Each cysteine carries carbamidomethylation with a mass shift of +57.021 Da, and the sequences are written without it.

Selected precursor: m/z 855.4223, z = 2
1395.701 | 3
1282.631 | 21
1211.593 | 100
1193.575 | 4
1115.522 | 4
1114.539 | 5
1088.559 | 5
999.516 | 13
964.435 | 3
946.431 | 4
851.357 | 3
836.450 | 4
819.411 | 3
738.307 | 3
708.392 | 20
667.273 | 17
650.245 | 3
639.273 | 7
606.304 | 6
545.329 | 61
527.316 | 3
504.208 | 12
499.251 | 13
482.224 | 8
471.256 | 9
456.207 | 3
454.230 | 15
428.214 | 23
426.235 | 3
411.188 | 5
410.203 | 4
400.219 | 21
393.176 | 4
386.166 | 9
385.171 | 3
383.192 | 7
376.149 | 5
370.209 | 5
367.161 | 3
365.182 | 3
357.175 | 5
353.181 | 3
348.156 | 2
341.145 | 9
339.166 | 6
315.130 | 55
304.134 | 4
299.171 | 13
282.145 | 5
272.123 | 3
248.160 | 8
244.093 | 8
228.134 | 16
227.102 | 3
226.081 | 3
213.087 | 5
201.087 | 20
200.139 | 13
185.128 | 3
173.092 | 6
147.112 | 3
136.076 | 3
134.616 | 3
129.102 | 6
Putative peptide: AENLAPDYQYPSITK, high
PTMs: none
Precursor mass error: -0.4 ppm
Explained intensity: 81%
Bond coverage: 11 of 14
Residues the ladder does not order: A1-E2, P11-I13
Peak assignments: 129.102 [y1-H2O+]; 136.076 [imm. Y]; 147.112 [y1+]; 173.092 [a2+]; 185.128 [LA internal]; 200.139 [NL-CO internal]; 201.087 [b2+]; 213.087 [PD internal]; 226.081 [EN-H2O internal]; 228.134 [NL internal]; 244.093 [EN internal]; 248.160 [y2+]; 299.171 [NLA internal]; 315.130 [b3+]; 339.166 [ENL-H2O internal]; 348.156 [YPS internal]; 357.175 [ENL internal]; 376.149 [PDY internal]; 400.219 [a4+]; 410.203 [b4-H2O+]; 411.188 [b4-NH3+]; 428.214 [b4+]; 471.256 [a5+]; 482.224 [b5-NH3+]; 499.251 [b5+]; 504.208 [PDYQ internal]; 527.316 [y5-H2O+]; 545.329 [y5+]; 606.304 [y10++]; 667.273 [PDYQY internal]; 708.392 [y6+]; 836.450 [y7+]; 999.516 [y8+]; 1114.539 [y9+]; 1193.575 [y10-H2O+]; 1211.593 [y10+]; 1282.631 [y11+]

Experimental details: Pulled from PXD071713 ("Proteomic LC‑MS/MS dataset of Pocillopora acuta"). The biological material was derived from Pocillopora acuta. Sample conditions: material: whole larvae (pool of 10); time: planula larva. Digested with trypsin. The mass spectrometer used was Q Exactive HF, with HCD as the fragmentation method.